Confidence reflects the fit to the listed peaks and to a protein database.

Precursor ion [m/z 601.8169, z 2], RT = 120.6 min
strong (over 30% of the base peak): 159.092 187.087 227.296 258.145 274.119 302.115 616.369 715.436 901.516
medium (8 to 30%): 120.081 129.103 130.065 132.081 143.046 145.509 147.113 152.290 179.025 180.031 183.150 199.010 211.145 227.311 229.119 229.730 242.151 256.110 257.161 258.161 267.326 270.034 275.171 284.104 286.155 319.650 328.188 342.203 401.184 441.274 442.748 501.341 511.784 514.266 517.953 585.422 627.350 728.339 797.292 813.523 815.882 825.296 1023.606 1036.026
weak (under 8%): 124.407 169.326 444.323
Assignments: y1 (147.113), y2 (275.171), y4 (501.341), y5 (616.369), y6 (715.436), y7 (901.516), b2 (302.115), y1-H2O (129.103), y2-H2O (257.161), y2-NH3 (258.145), y7-NH3++ (442.748), b2-H2O (284.104), a2 (274.119), internal-DL (229.119), internal-LQ (242.151), internal-WV-CO (258.161), internal-WV (286.155), internal-VDL (328.188), internal-DLL (342.203), internal-WVD (401.184), internal-VDLL (441.274), internal-WVDL (514.266), W immonium (159.092)
Suggested sequence: DWWVDLLQK (fairly confident)
Share of listed intensity explained: 57%
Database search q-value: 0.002

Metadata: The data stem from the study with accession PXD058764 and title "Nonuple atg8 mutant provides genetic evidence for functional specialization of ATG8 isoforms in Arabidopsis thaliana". The sample derives from Arabidopsis thaliana. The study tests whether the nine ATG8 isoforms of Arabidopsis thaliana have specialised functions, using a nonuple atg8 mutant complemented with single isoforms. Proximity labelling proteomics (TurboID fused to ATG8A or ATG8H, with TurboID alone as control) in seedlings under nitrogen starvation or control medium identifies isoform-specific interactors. The digestion used trypsin. MS instrument: Orbitrap Exploris 480 | fragmentation: HCD.